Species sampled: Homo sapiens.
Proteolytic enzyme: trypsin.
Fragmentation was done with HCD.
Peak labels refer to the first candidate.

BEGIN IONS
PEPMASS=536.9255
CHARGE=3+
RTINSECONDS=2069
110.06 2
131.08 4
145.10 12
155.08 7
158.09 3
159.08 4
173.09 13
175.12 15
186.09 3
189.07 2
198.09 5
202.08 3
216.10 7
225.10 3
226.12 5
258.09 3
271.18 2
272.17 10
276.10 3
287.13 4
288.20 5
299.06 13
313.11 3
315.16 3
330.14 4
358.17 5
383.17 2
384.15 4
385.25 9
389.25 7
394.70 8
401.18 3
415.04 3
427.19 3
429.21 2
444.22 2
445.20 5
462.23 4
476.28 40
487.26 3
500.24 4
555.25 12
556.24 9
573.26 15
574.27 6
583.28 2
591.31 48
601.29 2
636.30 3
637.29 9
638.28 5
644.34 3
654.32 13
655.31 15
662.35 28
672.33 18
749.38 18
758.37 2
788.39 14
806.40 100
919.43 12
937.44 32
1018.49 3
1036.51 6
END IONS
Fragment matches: int SA-CO = 131.08 | a2 = 145.10 | b2-H2O = 155.08 | y1-NH3 = 158.09 | int SA = 159.08 | b2 = 173.09 | y1 = 175.12 | int AN = 186.09 | int MG = 189.07 | int SQ-H2O = 198.09 | int NS = 202.08 | int SQ = 216.10 | b3-H2O = 226.12 | int MGS-H2O = 258.09 | y2-NH3 = 271.18 | int MGS = 276.10 | int TAN = 287.13 | y2 = 288.20 | int SQV = 315.16 | int NSQ = 330.14 | b4 = 358.17 | y3 = 389.25 | y8-H2O++ = 394.70 | int ANSQ = 401.18 | b5-H2O = 427.19 | int NSQV = 429.21 | b5 = 445.20 | y4 = 476.28 | b6-H2O = 555.25 | b6-NH3 = 556.24 | b6 = 573.26 | y5 = 591.31 | y6-H2O = 644.34 | b7-H2O = 654.32 | b7-NH3 = 655.31 | y6 = 662.35 | b7 = 672.33 | y7 = 749.38 | y8-H2O = 788.39 | y8 = 806.40 | y9-H2O = 919.43 | y9 = 937.44 | y10-H2O = 1018.49 | y10 = 1036.51
Interpretation: ATANSQVMGSAN(+0.98)STLR
Assignment confidence: high, 99%
PTMs: deamidation on N12
Elemental formula: C63H109N21O26S
Calculated monoisotopic mass: 1607.7573 Da
Organism: Homo sapiens
Precursor neutral mass: 1607.755 Da